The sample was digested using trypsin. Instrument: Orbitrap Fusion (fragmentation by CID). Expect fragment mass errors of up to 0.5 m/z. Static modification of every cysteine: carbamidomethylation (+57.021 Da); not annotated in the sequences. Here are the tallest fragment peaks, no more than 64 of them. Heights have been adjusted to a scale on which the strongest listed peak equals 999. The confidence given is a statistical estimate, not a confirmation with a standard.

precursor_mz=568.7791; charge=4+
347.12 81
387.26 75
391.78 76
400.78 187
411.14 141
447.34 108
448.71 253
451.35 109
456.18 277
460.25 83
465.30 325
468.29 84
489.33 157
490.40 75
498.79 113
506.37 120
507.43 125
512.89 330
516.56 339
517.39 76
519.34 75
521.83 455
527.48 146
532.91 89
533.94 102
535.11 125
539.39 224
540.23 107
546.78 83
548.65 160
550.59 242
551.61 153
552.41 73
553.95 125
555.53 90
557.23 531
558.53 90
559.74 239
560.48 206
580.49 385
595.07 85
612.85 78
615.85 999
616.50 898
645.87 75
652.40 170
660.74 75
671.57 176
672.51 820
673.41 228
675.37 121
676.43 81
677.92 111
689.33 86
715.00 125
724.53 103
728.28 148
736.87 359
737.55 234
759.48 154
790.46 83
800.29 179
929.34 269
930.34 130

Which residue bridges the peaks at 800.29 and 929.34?
The separation is 129.05, consistent with glutamate (E) at residue mass 129.04.

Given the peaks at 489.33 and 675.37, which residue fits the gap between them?
That is a gap of 186.04, so it matches tryptophan (W) (residue mass 186.08).

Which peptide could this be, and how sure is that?
TSHTEDEELAQIKDWWQR, high

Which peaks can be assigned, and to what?
489.33 → y3
675.37 → y4
790.46 → y5
516.56 → y7²⁺
580.49 → y8²⁺
615.85 → y9²⁺
672.51 → y10²⁺
736.87 → y11²⁺
800.29 → b7
400.78 → b7²⁺
929.34 → b8
465.30 → b8²⁺
521.83 → b9²⁺
557.23 → b10²⁺
677.92 → b12²⁺
512.89 → b9-H2O²⁺
930.34 → b8 iso1

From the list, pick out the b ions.
b7, b8, b9, b10 and b12.

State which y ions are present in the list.
y3, y4, y5, y7, y8, y9, y10 and y11.

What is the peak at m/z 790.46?
m/z 790.46, ion y5, the last 5 residues (DWWQR), charge 1+.